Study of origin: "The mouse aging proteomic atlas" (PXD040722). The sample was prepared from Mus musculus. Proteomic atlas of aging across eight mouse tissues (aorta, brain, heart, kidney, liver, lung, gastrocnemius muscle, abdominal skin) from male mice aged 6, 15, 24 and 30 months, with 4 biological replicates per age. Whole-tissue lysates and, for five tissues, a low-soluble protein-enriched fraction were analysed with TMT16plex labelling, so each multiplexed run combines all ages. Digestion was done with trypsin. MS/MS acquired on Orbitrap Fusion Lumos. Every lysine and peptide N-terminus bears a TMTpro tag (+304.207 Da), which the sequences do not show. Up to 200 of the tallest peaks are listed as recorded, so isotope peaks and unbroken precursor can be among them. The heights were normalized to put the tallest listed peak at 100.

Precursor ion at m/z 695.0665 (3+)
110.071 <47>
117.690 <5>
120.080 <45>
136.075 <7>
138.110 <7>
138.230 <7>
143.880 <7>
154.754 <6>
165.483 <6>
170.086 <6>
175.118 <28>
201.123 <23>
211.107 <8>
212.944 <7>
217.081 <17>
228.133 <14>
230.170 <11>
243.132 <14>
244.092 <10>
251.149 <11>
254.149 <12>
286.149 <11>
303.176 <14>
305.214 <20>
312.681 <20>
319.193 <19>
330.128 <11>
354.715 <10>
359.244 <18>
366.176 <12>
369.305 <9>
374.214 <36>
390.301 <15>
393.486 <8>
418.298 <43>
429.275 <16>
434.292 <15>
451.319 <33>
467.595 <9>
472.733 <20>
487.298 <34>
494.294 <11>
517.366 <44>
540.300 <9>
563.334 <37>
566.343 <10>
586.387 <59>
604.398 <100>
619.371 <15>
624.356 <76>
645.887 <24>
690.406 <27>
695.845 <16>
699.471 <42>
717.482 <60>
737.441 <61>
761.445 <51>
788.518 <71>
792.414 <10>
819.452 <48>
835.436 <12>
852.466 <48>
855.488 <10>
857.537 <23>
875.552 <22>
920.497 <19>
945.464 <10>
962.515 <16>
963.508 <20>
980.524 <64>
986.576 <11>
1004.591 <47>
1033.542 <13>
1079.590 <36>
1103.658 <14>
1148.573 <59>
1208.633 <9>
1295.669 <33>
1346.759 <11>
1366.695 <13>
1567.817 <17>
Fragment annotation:
| m/z | ion |
|---|---|
| 175.118 | y1+ |
| 303.176 | y2+ |
| 374.214 | y3+ |
| 487.298 | y4+ |
| 624.356 | y5+ |
| 312.681 | y5++ |
| 737.441 | y6+ |
| 852.466 | y7+ |
| 980.524 | y8+ |
| 1079.590 | y9+ |
| 540.300 | y9++ |
| 1208.633 | y10+ |
| 1295.669 | y11+ |
| 1366.695 | y12+ |
| 418.298 | b1+ |
| 517.366 | b2+ |
| 604.398 | b3+ |
| 717.482 | b4+ |
| 788.518 | b5+ |
| 875.552 | b6+ |
| 1004.591 | b7+ |
| 1103.658 | b8+ |
| 855.488 | b13++ |
| 286.149 | y2-NH3+ |
| 835.436 | y7-NH3+ |
| 962.515 | y8-H2O+ |
| 586.387 | b3-H2O+ |
| 699.471 | b4-H2O+ |
| 857.537 | b6-H2O+ |
| 986.576 | b7-H2O+ |
| 390.301 | a1+ |
| 201.123 | int SL |
| 217.081 | int SE |
| 228.133 | int VQ |
| 244.092 | int QD |
| 251.149 | int LH |
| 366.176 | int DLH |
| 110.071 | immonium H |
| 305.214 | tag ion |
Candidates, best first:
1. LVSLASEVQDLHLAQR: 99%
PTMs: only the fixed ones
Molecular formula: C85[13C]7H156N24[15N]2O28
Calculated mass: 2082.1758 Da
Bond coverage: 15 of 15
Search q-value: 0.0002
From protein: Membrane-bound acylglycerophosphatidylinositol O-acyltransferase MBOAT7 (Mboat7, Q8CHK3)
Taxon: Mus musculus
Observed mass: 2082.178 Da